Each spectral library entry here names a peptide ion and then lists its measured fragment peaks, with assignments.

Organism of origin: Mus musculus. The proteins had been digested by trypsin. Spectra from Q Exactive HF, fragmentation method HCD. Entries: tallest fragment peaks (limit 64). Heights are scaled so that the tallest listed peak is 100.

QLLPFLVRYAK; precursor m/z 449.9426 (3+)
110.072 9, 112.006 4, 120.081 31 (Imm-F),
129.103 20 (y1-H2O), 130.086 24 (y1-NH3), 136.075 7 (Imm-Y),
141.066 5, 143.027 6, 144.081 11,
147.113 22 (y1), 159.565 5, 167.883 4,
183.148 4, 187.107 6, 196.144 27,
197.129 31, 199.181 7 (int(LL-CO)), 214.155 28 (a2),
217.133 49 (int(PF-CO)), 224.139 26 (b2-H2O), 225.122 6 (b2-NH3),
227.176 6 (int(LL)), 245.128 31 (int(PF)), 260.196 5,
264.106 5, 265.106 7, 301.304 26,
301.348 23, 307.198 5, 318.697 8 (y5++),
331.869 10 (y8+++), 337.224 31 (b3-H2O), 358.212 5 (int(LPF)),
394.621 5, 434.277 8 (b4-H2O), 441.307 7,
443.940 35 (prec-H2O+++), 444.603 6, 475.302 8 (b8-H2O++),
497.297 100 (y8++), 519.311 9, 520.306 7,
537.315 15 (y4), 553.834 12 (y9++), 556.836 6 (b9-H2O++),
581.349 13 (b5-H2O), 582.338 6 (b5-NH3), 592.858 6,
601.362 8 (b10++), 619.358 9 (y5-NH3), 621.373 10,
632.384 8, 636.380 37 (y5), 701.731 10,
731.447 6, 749.464 65 (y6), 768.442 7,
820.508 5, 847.484 11, 856.609 5,
865.488 7, 896.526 44 (y7), 993.596 8 (y8),
1268.256 5
Match probability: 0.99

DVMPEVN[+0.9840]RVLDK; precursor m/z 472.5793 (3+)
102.055 2 (Imm-E), 104.053 10 (Imm-M), 110.072 2,
120.081 3, 127.087 2, 129.102 8 (y1-H2O),
130.086 8 (y1-NH3), 136.076 2, 142.087 2,
147.113 13 (y1), 169.099 2, 169.133 25,
183.113 2, 185.165 54, 187.108 29 (a2),
197.128 11, 199.108 6, 213.160 16,
215.103 10 (b2), 216.674 2, 216.693 2,
216.816 3, 216.850 3, 227.102 10,
254.150 3, 258.145 2, 260.197 2,
262.140 2 (y2), 276.157 2, 278.114 2,
317.218 5, 326.171 4, 357.532 2 (y9+++),
358.144 2, 363.203 4, 367.216 100,
389.219 3, 391.196 2, 417.212 2,
446.240 4, 462.270 2, 462.742 2,
474.234 8, 480.284 3, 526.792 2 (y9-H2O++),
535.796 16 (y9++), 537.303 43, 559.323 8,
587.319 8, 601.316 2 (y10++), 605.329 2,
630.401 2, 636.371 25, 646.352 2,
698.383 2, 715.413 4, 716.395 2,
733.423 75, 745.419 6 (y6), 827.435 2,
844.489 7 (y7), 924.475 2, 973.530 5 (y8),
1070.583 3 (y9)
Match probability: 0.98

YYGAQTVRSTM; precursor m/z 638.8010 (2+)
101.071 9 (Imm-Q), 102.055 5, 105.603 4,
110.072 10, 115.087 6, 129.102 11,
130.087 6, 136.076 100 (Imm-Y), 141.102 13,
143.082 4, 147.113 12, 157.134 8,
159.092 6, 169.097 14, 173.129 3,
185.129 5, 198.088 3, 199.109 6,
221.093 4 (int(YG)), 227.103 5, 228.135 3,
235.108 6, 235.144 7, 272.124 4,
292.130 6 (int(YGA)), 299.139 72 (a2), 301.310 8,
301.351 4, 327.134 13 (b2), 332.161 13,
347.229 4, 384.155 19 (b3), 452.225 3,
473.318 4, 494.239 10 (y4), 593.306 8 (y5),
694.354 23 (y6), 707.346 3, 707.682 7,
708.018 3, 717.386 3, 721.893 6,
775.380 8, 785.953 5, 803.424 4,
804.407 4 (y7-H2O), 805.387 4 (y7-NH3), 819.421 3,
821.475 7, 822.415 25 (y7), 832.415 4,
835.947 6, 843.911 5, 864.923 4,
885.992 4, 893.454 13 (y8), 903.452 10,
904.443 4, 933.439 5 (y9-NH3), 947.969 5,
950.472 90 (y9), 1052.008 4, 1060.517 5,
1113.536 13 (y10)
Match probability: 0.99

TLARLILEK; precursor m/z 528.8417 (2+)
101.071 12, 102.055 23 (Imm-E), 110.072 22,
119.082 15, 120.081 20, 129.102 74 (y1-H2O),
130.086 67 (y1-NH3), 136.076 45, 143.118 7,
147.113 100 (y1), 175.119 16, 185.164 7,
187.144 66 (a2), 195.075 10, 197.128 7 (b2-H2O),
203.103 25, 207.112 10, 213.159 12,
215.139 24 (b2), 216.469 7, 216.502 21,
216.830 8, 216.849 7, 230.113 16,
240.134 17, 242.150 9, 243.133 7 (int(LE)),
244.165 7, 248.161 7, 249.161 6,
258.145 50 (y2-H2O), 260.198 7, 276.155 25 (y2),
293.113 6, 301.324 10, 303.177 11,
312.180 8, 320.728 17, 389.238 19 (y3),
401.285 9, 406.198 8, 419.214 8,
442.276 12 (b4), 471.764 7, 478.322 7 (y8++),
480.266 16, 506.831 7, 511.764 7,
519.839 9 (prec-H2O++), 555.363 18 (b5), 640.452 17 (a6),
643.409 8, 668.445 61 (b6), 715.362 11,
730.445 15, 753.534 29 (a7), 781.529 79 (b7),
825.543 8, 828.452 22, 842.546 32 (y7),
845.473 14, 882.577 29 (a8), 910.572 78 (b8),
928.585 14
Match probability: 0.99